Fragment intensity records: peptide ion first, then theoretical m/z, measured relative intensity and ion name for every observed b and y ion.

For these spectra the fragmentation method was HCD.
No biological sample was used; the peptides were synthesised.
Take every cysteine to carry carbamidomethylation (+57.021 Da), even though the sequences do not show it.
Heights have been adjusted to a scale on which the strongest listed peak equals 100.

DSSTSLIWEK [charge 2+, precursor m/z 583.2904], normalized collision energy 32
147.113 24 y1
203.066 41 b2
276.155 26 y2
290.098 3 b3
344.705 1 y5^2
388.221 1 y6^2
391.146 1 b4
438.745 2 y7^2
462.235 100 y3
478.178 2 b5
575.319 51 y4
591.262 2 b6
688.403 33 y5
704.346 1 b7
775.435 75 y6
876.483 45 y7
890.425 1 b8
963.515 50 y8
1019.468 1 b9
1050.547 1 y9

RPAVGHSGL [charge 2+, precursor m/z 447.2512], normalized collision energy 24
132.102 9 y1
189.123 7 y2
254.161 3 b2
276.155 31 y3
309.677 61 b6^2
325.198 2 b3
353.193 100 b7^2
369.201 1 y8^2
381.704 74 b8^2
413.214 6 y4
470.236 9 y5
481.288 18 b5
569.304 2 y6
618.347 71 b6
640.341 3 y7
705.379 4 b7
737.394 11 y8
762.401 1 b8

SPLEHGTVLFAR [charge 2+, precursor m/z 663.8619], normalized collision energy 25
175.119 11 y1
185.092 16 b2
246.156 7 y2
298.176 22 b3
393.224 10 y3
427.219 45 b4
450.756 59 y8^2
506.309 12 y4
515.277 30 y9^2
564.278 39 b5
571.819 56 y10^2
605.377 13 y5
620.346 49 y11^2
621.299 11 b6
706.425 15 y6
722.347 9 b7
763.446 99 y7
821.415 11 b8
900.505 100 y8
934.499 10 b9
1029.548 44 y9
1081.568 10 b10
1142.632 27 y10
1152.605 7 b11

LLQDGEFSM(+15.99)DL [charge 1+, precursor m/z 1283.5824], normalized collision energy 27
227.175 15 b2
355.234 27 b3
394.164 53 y3
470.261 24 b4
481.196 73 y4
527.282 15 b5
628.265 100 y5
656.325 90 b6
803.393 89 b7
814.329 53 y7
890.425 53 b8
929.356 52 y8
1037.461 32 b9
1057.414 78 y9
1152.488 73 b10
1170.498 16 y10

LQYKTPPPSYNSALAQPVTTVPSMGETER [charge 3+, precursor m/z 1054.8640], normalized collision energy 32
175.119 13 y1
242.150 22 b2
405.209 9 y3
405.213 9 b3
634.356 21 b5
688.846 6 b12^2
702.345 6 y13^2
731.409 6 b6
828.461 5 b7
880.454 5 b16^2
906.399 100 y8
1005.467 15 y9
1106.515 18 y10
1207.562 30 y11
1265.118 7 y24^2
1306.631 7 y12
1403.683 91 y13
1531.742 6 y14
1602.779 9 y15

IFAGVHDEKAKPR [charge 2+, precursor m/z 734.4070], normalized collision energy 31
175.119 11 y1
261.160 25 b2
272.172 34 y2
389.218 13 b4
471.304 15 y4
490.767 58 y8^2
540.301 15 y9^2
568.812 34 y10^2
599.399 18 y5
604.331 100 y11^2
677.865 60 y12^2
728.441 31 y6
843.468 41 y7
869.415 17 b8
980.527 98 y8
1136.617 21 y10
1207.654 34 y11

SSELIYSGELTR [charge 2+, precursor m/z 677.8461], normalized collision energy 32
175.071 9 b2
175.119 5 y1
276.167 3 y2
304.114 40 b3
389.251 4 y3
413.209 1 y7^2
417.198 31 b4
518.293 2 y4
530.282 4 b5
575.315 16 y5
662.347 32 y6
693.345 1 b6
825.410 100 y7
837.399 1 b8
938.494 44 y8
1051.578 13 y9
1180.621 3 y10

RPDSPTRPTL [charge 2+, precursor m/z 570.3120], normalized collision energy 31
132.102 1 y1
254.161 23 b2
330.202 21 y3
369.188 78 b3
405.714 40 b7^2
456.220 11 b4
492.261 8 y9^2
504.765 11 b9^2
654.321 7 b6
684.404 10 y6
771.436 100 y7
810.422 3 b7
886.463 20 y8
983.516 31 y9

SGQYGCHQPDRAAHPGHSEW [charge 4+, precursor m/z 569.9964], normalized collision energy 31
145.061 57 b2
205.097 72 y1
273.119 44 b3
334.140 3 y2
356.656 25 y6^2
421.172 6 y3
436.183 5 b4
453.878 2 y12^3
508.206 23 b9^2
542.250 15 y14^3
558.231 17 y4
574.273 8 y10^2
595.594 17 y15^3
614.601 57 y16^3
619.605 9 b17^3
648.615 10 b18^3
668.955 100 y17^3
680.313 51 y12^2
691.630 23 b19^3
711.642 3 y18^3
712.305 61 y6
714.807 14 b13^2
730.649 19 y19^3
744.342 13 y13^2
783.337 29 b14^2
812.872 13 y14^2
849.364 3 y7
860.374 7 b16^2
892.887 7 y15^2
918.352 3 b8
921.398 12 y16^2
1002.930 3 y17^2

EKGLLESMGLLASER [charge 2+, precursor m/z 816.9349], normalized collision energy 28
175.119 40 y1
258.145 26 b2
315.166 14 b3
391.194 22 y3
428.250 16 b4
462.231 34 y4
575.315 30 y5
670.377 19 b6
688.399 14 y6
745.420 44 y7
752.414 32 y14^2
876.461 30 y8
963.493 85 y9
1092.535 88 y10
1205.620 100 y11
1318.703 19 y12
1375.725 68 y13

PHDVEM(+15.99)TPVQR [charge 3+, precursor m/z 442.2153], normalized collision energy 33
175.119 12 y1
225.111 1 b4^2
235.119 22 b2
250.153 24 y4^2
289.632 5 b5^2
300.677 1 y5^2
303.178 14 y2
350.146 15 b3
363.150 12 b6^2
374.195 1 y6^2
402.246 22 y3
413.674 1 b7^2
449.214 14 b4
499.299 100 y4
578.257 24 b5
600.346 12 y5
614.293 1 y10^2
725.292 7 b6
747.382 1 y6
826.340 1 b7

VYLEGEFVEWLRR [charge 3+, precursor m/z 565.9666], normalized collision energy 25
175.119 2 y1
263.139 18 b2
376.223 2 b3
503.285 1 y7^2
505.266 1 b4
567.806 1 y8^2
596.317 15 y9^2
630.383 1 y4
660.838 28 y10^2
717.380 100 y11^2
759.426 1 y5
798.912 24 y12^2

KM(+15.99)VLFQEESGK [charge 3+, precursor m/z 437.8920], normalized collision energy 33
147.113 24 y1
204.134 33 y2
276.138 16 b2
291.166 67 y3
318.183 2 b5^2
375.206 39 b3
420.209 30 y4
488.290 100 b4
549.251 57 y5
635.359 29 b5
677.310 20 y6
763.417 2 b6
824.378 4 y7